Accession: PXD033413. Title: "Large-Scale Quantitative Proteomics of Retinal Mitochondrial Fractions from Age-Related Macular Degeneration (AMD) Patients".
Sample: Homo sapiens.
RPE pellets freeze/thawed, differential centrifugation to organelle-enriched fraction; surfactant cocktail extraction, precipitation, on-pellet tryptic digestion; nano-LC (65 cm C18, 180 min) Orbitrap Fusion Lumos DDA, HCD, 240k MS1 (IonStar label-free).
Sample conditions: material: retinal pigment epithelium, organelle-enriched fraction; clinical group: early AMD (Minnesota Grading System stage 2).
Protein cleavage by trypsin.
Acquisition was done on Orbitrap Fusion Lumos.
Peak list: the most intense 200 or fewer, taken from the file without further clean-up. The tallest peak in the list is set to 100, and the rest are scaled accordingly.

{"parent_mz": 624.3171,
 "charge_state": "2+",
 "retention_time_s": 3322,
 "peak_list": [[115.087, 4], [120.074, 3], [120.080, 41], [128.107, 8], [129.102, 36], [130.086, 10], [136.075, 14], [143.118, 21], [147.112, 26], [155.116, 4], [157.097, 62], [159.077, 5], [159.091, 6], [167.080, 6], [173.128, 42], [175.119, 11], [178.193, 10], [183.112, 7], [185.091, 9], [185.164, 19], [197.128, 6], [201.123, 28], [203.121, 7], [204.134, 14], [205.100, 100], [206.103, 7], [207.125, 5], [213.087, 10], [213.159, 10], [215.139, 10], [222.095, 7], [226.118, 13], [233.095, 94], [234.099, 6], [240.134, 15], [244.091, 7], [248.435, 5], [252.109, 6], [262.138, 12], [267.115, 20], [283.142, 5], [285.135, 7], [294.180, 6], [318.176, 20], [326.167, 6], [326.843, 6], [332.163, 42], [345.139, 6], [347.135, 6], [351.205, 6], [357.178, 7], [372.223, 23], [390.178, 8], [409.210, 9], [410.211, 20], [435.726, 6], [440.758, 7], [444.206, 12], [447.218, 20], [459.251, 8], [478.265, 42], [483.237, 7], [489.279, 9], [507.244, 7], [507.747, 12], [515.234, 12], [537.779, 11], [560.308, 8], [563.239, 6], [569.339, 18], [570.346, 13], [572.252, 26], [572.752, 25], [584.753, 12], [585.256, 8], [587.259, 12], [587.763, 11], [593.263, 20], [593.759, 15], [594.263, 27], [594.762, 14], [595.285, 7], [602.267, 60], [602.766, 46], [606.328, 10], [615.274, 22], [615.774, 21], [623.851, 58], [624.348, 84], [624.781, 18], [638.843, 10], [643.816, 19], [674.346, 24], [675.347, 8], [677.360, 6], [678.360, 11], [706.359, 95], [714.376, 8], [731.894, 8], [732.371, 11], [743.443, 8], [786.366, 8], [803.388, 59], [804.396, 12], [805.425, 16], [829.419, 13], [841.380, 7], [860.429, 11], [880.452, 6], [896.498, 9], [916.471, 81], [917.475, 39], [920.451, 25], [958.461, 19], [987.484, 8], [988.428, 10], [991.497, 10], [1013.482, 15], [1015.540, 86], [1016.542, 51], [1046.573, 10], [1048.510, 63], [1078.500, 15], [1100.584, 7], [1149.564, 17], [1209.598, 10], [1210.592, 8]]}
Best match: TMVIENLEGNK
Confidence: near certain, 99%
Could also be: none
Mods: none
Calculated monoisotopic mass: 1246.6227 Da
Mass error: -2.5 ppm
Cleavages seen: 9 of 10
Assigned peaks: 147.11: y1, 318.18: y3, 447.22: y4, 560.31: y5, 674.35: y6, 803.39: y7, 916.47: y8, 1015.54: y9, 233.10: b2, 332.16: b3, 987.48: b9, 129.10: y1-18, 130.09: y1-17, 786.37: y7-17, 205.10: a2, 357.18: internal IEN, 206.10: a2 iso1, 234.10: b2 iso1, 675.35: y6 iso1, 804.40: y7 iso1, 917.48: y8 iso1, 1016.54: y9 iso1
Probably co-isolated: VTGADVPMPYAK, charge 2, m/z 624.82; its peaks: 201.12: b2, 444.21: b5, 478.27: y4, 706.36: y6, 805.43: y7, 920.45: y8, 1048.51: y10, 1149.56: y11